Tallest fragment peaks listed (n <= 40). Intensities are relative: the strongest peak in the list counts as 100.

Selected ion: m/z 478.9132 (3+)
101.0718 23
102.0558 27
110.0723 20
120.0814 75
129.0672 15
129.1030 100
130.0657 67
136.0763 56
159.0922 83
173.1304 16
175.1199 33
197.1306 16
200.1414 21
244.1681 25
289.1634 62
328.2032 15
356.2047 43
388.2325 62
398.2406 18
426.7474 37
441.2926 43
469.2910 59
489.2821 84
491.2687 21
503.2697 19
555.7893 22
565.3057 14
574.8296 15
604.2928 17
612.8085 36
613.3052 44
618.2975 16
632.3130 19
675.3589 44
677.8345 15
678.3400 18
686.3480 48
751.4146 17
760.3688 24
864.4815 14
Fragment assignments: {"175.1199": "y1", "289.1634": "y3", "388.2325": "y4", "489.2821": "y5", "675.3589": "y6", "503.2697": "b4", "632.3130": "b5", "760.3688": "b6", "101.0718": "immonium Q", "102.0558": "immonium E", "159.0922": "immonium W"}
Plausible peptides:
* KM(+15.99)NLEQWTVGGR (almost certain)
Cleavages seen: 7 of 11 | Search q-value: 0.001 | Taxon: Acididesulfobacillus acetoxydans | Neutral mass: 1433.718 Da | Residues the ladder does not order: K1-L4

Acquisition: The sample under study is from Acididesulfobacillus acetoxydans. Recorded for this sample: strain: DSM 29876; material: cells; medium: anoxic basal medium with glycerol and yeast extract; time: mid-exponential phase; treatment: sulfate as electron acceptor (20 mM sulfate). Digested with trypsin. Spectra were recorded on Orbitrap Exploris 480 using HCD fragmentation.